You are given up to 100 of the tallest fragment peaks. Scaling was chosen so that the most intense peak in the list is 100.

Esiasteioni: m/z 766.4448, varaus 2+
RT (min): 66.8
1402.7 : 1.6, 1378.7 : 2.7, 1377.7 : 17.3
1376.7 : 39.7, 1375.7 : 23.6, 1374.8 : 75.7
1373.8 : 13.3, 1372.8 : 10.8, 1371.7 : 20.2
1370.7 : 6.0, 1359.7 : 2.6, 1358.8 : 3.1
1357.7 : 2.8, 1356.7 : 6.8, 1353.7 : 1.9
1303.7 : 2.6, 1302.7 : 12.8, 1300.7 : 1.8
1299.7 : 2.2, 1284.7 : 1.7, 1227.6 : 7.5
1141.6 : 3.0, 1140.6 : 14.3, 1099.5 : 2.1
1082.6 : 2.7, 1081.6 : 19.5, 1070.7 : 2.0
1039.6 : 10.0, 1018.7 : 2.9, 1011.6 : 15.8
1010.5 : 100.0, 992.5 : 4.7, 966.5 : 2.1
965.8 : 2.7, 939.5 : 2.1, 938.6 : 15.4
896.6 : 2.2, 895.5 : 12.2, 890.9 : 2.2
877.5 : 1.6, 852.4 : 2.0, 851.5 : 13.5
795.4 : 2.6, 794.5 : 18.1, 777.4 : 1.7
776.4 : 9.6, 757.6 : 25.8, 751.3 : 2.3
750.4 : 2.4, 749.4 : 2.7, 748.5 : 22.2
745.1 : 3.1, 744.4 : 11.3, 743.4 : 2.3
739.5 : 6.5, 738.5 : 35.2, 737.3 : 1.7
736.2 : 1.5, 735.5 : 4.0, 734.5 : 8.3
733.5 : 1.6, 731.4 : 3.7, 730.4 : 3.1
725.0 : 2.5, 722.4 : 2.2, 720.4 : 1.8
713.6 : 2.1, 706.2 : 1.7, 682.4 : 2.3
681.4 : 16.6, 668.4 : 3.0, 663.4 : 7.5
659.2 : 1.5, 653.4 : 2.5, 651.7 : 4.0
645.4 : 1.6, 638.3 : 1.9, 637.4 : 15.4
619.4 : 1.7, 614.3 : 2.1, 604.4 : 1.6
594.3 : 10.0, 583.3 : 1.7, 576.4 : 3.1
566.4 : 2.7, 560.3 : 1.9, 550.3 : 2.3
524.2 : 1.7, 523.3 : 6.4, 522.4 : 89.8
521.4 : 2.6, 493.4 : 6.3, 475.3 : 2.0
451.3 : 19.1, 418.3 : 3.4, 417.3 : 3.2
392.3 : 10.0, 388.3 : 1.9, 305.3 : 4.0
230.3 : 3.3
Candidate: [TMTpro]-STTSITDAK[TMTpro]
Probability correct: 0.99
Modifications: a TMTpro tag on the N-terminus and a TMTpro tag on K9 | Monoisotopic mass: 1530.8750 Da | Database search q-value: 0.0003 | Precursor neutral mass: 1530.875 Da
Annotation: 451.3 is y_1 +K[TMTpro], 522.4 is y_2 +A, 637.4 is y_3 +D, 738.5 is y_4 +T, 851.5 is y_5 +I, 938.6 is y_6 +S, 1039.6 is y_7 +T, 1140.6 is y_8 +T, 392.3 is b_1 +[TMTpro]-S, 493.4 is b_2 +T, 594.3 is b_3 +T, 681.4 is b_4 +S, 794.5 is b_5 +I, 895.5 is b_6 +T, 1010.5 is b_7 +D, 1081.6 is b_8 +A, 720.4 is y_4-H2O, 475.3 is b_2-H2O, 576.4 is b_3-H2O, 663.4 is b_4-H2O, 776.4 is b_5-H2O, 877.5 is b_6-H2O, 992.5 is b_7-H2O, 566.4 is a_3, 653.4 is a_4, 757.6 is prec-H2O 2+, 523.3 is y_2 isotope, 638.3 is y_3 isotope, 682.4 is b_4 isotope, 739.5 is y_4 isotope, 777.4 is b_5-H2O isotope, 795.4 is b_5 isotope, 852.4 is y_5 isotope, 896.6 is b_6 isotope, 939.5 is y_6 isotope, 1011.6 is b_7 isotope, 1082.6 is b_8 isotope, 1141.6 is y_8 isotope

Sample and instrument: Organism: Homo sapiens. Experimental condition: strain: HEK293; material: streptavidin pulldown of cell lysate; extract: biotinylated proteins (BASU proximity labelling, streptavidin enrichment); mixed conditions: ZIKV sfRNA-BoxB or control RNA motif, Zika virus or mock infection. Digestion of the proteins employed trypsin. Fragmentation was carried out by CID, with Q Exactive HF as the instrument. MS2 resolution: low (0.5 m/z tolerance).